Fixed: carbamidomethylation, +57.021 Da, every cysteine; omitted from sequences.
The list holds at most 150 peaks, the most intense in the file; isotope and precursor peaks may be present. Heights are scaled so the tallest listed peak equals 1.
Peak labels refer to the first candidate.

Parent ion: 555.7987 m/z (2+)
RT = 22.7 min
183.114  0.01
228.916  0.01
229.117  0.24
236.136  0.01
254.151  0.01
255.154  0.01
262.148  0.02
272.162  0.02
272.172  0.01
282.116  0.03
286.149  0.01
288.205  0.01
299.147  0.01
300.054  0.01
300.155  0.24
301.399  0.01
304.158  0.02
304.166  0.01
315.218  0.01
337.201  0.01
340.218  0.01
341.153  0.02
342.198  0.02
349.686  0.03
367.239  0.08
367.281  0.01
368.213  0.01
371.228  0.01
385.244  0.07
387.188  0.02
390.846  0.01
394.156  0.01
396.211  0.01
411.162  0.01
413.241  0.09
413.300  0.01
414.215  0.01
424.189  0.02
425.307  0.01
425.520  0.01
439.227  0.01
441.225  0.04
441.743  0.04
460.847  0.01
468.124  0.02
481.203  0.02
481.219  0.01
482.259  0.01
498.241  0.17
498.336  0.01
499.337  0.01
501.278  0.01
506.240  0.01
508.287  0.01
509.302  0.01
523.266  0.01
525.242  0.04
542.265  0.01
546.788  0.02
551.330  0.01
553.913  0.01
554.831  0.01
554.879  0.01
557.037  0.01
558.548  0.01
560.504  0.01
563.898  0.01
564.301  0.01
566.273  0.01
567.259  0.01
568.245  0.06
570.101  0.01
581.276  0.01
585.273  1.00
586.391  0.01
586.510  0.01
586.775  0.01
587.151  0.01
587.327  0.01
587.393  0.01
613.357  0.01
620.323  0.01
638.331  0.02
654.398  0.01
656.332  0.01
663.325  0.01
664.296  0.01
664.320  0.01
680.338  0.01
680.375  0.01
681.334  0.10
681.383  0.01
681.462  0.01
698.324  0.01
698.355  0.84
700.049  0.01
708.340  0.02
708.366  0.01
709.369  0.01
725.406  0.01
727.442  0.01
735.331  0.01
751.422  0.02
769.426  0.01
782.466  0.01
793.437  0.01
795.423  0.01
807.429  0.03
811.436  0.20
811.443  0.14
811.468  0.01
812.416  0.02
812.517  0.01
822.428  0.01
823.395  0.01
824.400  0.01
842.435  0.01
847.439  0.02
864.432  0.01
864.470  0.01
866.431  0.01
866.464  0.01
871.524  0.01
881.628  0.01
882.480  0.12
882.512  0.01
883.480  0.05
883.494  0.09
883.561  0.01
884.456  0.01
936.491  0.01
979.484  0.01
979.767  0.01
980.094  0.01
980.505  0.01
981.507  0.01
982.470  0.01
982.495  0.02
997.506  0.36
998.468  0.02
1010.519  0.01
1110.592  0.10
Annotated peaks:
  229.117 b2
  272.162 a3
  286.149 y2-H2O
  300.155 b3
  304.158 y2
  349.686 y6++
  371.228 int LISG
  385.244 a4
  411.162 int SGHE
  413.241 b4
  424.189 y3-NH3
  441.225 y3
  441.743 y8++
  481.219 y4-NH3
  498.241 y4
  546.788 parent-H2O++
  567.259 y5-H2O
  568.245 y5-NH3
  585.273 y5
  613.357 b6
  680.338 y6-H2O
  681.334 y6-NH3
  698.355 y6
  793.437 y7-H2O
  807.429 b8
  811.443 y7
  864.470 y8-H2O
  882.480 y8
  883.480 y8 M+1
  936.491 b9
  979.484 y9-H2O
  997.506 y9
  1110.592 parent
Possible sequences:
1) IDALISGHER, probability 99%
Mods: none
Elemental formula: C47H79N15O16
Error: -0.1 ppm
Intensity explained: 73%
Bond coverage: 9 of 9
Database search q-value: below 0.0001
Precursor neutral mass: 1109.583 Da

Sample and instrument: organism=Caulobacter vibrioides NA1000. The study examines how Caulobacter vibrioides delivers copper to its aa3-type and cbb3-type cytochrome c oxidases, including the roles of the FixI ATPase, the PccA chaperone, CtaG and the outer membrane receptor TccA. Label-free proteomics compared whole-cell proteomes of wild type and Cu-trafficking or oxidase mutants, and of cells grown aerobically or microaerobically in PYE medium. Conditions of this sample: strain: NA1000; material: whole cells. Digestion: trypsin. Data were collected on timsTOF Pro.